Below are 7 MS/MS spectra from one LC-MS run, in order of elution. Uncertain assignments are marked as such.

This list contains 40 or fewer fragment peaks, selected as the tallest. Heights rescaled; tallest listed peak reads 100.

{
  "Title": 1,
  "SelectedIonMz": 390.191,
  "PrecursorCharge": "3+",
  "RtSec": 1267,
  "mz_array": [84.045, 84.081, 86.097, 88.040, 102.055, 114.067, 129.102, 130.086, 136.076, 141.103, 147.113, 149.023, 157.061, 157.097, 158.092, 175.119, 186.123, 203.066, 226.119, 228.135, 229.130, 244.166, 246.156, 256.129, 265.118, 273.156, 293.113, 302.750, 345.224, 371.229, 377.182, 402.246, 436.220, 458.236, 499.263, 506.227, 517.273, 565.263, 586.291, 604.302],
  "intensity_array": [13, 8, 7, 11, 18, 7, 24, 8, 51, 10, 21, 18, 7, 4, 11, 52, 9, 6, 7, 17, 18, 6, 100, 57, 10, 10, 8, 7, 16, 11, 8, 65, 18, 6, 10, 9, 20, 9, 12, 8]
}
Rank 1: (cam)-SKYESDGVAR, probability 40% / SK(cam)YESDGVAR, probability 30% / something unlisted, probability 30%
The site of the modification is ambiguous.
Annotated peaks (first sequence): [(84.045, "E-18 immonium"), (84.081, "K-17 immonium"), (88.040, "D immonium"), (102.055, "E immonium"), (129.102, "internal-GV-28"), (136.076, "Y immonium"), (157.097, "internal-GV"), (158.092, "y1-17"), (175.119, "y1"), (203.066, "internal-SD"), (228.135, "internal-GVA"), (229.130, "y2-17"), (246.156, "y2"), (256.129, "b2-17"), (265.118, "internal-YE-28"), (273.156, "b2"), (293.113, "internal-YE"), (345.224, "y3"), (402.246, "y4"), (436.220, "b3"), (499.263, "y5-18"), (517.273, "y5"), (565.263, "b4"), (586.291, "y6-18"), (604.302, "y6")]

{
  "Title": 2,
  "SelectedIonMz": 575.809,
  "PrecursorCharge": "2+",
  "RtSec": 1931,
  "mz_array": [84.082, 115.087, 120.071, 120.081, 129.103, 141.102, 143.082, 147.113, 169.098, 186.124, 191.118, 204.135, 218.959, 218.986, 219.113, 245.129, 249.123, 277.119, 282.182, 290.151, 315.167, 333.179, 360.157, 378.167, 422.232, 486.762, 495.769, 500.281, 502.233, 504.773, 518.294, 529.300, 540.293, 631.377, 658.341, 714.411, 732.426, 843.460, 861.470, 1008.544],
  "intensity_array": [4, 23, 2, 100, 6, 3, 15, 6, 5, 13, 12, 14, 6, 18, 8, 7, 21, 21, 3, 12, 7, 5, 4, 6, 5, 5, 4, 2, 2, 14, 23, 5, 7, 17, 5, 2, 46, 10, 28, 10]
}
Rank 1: AAFETIK(cam)EGK, probability 75% / something unlisted, probability 25%
Annotated peaks: [(84.082, "K-17 immonium"), (115.087, "a2"), (120.081, "F immonium"), (129.103, "y1-18"), (143.082, "b2"), (147.113, "y1"), (186.124, "y2-18"), (191.118, "internal-AF-28"), (204.135, "y2"), (219.113, "internal-AF"), (249.123, "internal-FE-28"), (277.119, "internal-FE"), (290.151, "b3"), (315.167, "y3-18"), (333.179, "y3"), (360.157, "internal-FET-18"), (378.167, "internal-FET"), (422.232, "y7-18^2"), (495.769, "y8-18^2"), (500.281, "y4-18"), (502.233, "b5-18"), (504.773, "y8^2"), (518.294, "y4"), (529.300, "internal-ETIK(cam)"), (540.293, "y9^2"), (631.377, "y5"), (714.411, "y6-18"), (732.426, "y6"), (843.460, "y7-18"), (861.470, "y7"), (1008.544, "y8")]

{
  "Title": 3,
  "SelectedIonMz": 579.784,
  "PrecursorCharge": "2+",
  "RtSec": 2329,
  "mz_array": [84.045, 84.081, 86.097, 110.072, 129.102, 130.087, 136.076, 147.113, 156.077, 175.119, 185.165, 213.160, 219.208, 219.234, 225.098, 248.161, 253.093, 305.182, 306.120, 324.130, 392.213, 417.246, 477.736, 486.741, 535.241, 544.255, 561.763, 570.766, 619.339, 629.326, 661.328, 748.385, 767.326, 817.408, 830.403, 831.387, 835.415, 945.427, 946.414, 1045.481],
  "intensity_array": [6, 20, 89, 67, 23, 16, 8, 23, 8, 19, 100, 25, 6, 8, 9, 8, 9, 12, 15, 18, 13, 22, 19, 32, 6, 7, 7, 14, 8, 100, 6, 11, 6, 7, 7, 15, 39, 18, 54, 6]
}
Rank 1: LVDSN(deam)PDIER, probability 95%
Annotated peaks: [(84.045, "E-18 immonium"), (86.097, "L/I immonium"), (175.119, "y1"), (185.165, "a2"), (213.160, "b2"), (417.246, "y3"), (629.326, "y5"), (831.387, "y7"), (946.414, "y8"), (1045.481, "y9")]

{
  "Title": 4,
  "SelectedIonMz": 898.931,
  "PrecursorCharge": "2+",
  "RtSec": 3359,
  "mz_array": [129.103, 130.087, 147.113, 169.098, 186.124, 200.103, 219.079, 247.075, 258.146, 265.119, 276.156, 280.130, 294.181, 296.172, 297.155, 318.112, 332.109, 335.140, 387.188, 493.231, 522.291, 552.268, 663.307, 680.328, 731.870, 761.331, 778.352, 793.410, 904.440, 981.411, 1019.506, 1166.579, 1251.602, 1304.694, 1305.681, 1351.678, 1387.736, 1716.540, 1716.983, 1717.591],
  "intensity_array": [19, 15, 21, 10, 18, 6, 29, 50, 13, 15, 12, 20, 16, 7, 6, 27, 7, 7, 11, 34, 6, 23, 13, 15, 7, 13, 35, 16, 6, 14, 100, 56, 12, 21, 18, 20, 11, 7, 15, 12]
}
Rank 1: DMAQK(cam)FPEIQFEEK, probability 75% / something unlisted, probability 25%
Annotated peaks: [(129.103, "y1-18"), (130.087, "y1-17"), (147.113, "y1"), (200.103, "internal-AQ"), (219.079, "a2"), (247.075, "b2"), (258.146, "y2-18"), (276.156, "y2"), (318.112, "b3"), (387.188, "y3-18"), (552.268, "y4"), (680.328, "y5"), (731.870, "y11-17^2"), (761.331, "b6-17"), (778.352, "b6"), (793.410, "y6"), (904.440, "y7-18"), (1019.506, "y8"), (1166.579, "y9")]

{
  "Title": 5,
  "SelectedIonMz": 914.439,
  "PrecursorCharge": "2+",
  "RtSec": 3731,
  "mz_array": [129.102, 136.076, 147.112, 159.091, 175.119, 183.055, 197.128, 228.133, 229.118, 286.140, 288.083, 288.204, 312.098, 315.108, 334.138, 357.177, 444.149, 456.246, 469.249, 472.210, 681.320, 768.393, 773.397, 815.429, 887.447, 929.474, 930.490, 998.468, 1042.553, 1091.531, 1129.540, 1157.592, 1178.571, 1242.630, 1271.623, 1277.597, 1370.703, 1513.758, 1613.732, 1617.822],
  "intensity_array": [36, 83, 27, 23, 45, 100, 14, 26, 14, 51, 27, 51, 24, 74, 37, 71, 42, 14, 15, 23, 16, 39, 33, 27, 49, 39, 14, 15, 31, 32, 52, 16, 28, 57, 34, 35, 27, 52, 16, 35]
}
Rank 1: GDDIAIIMYTSGSTGTPK picked at isotope +1, probability 35% / ERVSNYDDLQEFGKK, probability 10% / something unlisted, probability 55%
Another sequence also explains some of the peaks.
Annotated peaks (first sequence): [(129.102, "y1-18"), (136.076, "Y immonium"), (147.112, "y1"), (288.083, "b3"), (472.210, "b5"), (998.468, "y10"), (1129.540, "y11")]

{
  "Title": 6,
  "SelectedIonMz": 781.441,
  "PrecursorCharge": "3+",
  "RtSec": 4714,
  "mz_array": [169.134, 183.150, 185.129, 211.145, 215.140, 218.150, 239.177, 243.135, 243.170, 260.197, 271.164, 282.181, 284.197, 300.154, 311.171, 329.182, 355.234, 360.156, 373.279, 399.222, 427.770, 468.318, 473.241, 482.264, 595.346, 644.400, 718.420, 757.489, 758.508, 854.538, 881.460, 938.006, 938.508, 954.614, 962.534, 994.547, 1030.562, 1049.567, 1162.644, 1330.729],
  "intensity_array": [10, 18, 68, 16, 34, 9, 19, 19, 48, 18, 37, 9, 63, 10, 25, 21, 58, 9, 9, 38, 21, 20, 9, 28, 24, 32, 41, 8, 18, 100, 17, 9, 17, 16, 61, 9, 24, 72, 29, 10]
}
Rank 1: not identified

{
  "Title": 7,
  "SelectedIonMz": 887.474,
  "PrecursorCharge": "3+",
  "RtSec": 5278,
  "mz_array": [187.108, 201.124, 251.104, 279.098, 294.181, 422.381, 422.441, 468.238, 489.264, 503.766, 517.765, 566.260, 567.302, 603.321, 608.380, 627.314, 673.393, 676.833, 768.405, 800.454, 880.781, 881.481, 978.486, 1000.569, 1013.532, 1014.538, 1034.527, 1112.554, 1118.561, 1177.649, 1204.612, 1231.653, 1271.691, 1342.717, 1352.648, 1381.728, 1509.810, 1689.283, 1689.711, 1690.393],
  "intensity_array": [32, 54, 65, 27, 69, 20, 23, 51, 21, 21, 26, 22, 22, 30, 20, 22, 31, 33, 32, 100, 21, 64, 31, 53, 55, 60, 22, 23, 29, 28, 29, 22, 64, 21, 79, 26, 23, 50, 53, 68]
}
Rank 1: GEEHILQQVVAIAGDVLSPGLGISEK picked at isotope +1, probability 90%
Annotated peaks: [(468.238, "b8^2"), (517.765, "b9^2"), (566.260, "b5"), (567.302, "b10^2"), (800.454, "y8"), (881.481, "p-17^3"), (1000.569, "y10"), (1034.527, "b9"), (1204.612, "b11"), (1271.691, "y13"), (1342.717, "y14"), (1509.810, "y16-17")]

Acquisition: Species sampled: Drosophila melanogaster. Sample conditions: material: flight muscle. The proteins were cleaved with trypsin. Tandem mass spectra were obtained on Q Exactive HF by means of HCD fragmentation.